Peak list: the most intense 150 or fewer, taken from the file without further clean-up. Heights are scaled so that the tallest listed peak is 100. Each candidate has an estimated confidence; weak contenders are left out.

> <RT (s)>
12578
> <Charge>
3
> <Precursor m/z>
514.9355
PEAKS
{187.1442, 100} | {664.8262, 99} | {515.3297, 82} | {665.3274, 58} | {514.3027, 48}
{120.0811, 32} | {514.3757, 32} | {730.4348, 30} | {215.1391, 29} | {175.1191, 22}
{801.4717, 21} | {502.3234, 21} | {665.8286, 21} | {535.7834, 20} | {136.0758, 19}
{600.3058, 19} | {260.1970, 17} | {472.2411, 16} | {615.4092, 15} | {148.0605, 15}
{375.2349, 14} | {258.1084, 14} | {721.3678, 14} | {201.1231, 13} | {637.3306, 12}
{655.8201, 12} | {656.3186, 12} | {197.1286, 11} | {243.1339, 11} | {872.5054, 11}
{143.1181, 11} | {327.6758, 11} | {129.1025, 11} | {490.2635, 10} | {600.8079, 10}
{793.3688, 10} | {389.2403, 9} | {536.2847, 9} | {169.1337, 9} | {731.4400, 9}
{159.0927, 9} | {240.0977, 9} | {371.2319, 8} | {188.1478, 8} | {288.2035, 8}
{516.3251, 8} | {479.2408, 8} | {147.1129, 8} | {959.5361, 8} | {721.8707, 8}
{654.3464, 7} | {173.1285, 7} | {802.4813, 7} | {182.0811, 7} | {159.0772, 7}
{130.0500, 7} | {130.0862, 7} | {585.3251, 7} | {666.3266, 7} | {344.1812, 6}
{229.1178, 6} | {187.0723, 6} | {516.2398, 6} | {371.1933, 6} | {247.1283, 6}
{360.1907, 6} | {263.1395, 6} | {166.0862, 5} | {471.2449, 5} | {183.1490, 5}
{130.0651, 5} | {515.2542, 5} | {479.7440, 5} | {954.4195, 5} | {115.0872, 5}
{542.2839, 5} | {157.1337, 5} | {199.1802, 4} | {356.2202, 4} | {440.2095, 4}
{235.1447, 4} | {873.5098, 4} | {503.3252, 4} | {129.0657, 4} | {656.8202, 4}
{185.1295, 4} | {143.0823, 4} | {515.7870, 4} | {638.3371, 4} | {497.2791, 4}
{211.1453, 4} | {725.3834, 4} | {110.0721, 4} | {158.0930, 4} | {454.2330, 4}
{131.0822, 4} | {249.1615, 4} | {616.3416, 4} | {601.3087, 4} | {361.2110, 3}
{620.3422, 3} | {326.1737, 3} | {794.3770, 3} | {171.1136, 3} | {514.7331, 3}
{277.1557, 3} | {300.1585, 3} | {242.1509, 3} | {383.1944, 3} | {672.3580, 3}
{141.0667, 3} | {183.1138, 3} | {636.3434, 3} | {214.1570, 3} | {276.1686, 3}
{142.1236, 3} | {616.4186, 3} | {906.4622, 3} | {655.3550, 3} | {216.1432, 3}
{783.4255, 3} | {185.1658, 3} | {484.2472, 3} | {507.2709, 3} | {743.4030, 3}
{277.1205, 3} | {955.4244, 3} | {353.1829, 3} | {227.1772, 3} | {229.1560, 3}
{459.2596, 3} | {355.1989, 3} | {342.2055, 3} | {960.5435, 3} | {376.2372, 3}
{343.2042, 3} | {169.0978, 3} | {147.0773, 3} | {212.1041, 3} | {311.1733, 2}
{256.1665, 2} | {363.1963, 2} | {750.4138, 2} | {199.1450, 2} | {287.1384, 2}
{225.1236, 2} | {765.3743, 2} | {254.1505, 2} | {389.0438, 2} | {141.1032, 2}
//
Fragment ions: nothing assigned
Top candidate: unidentified

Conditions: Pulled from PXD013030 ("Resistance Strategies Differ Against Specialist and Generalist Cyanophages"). Proteolysis was carried out with trypsin. Instrument and fragmentation method: Q Exactive, HCD.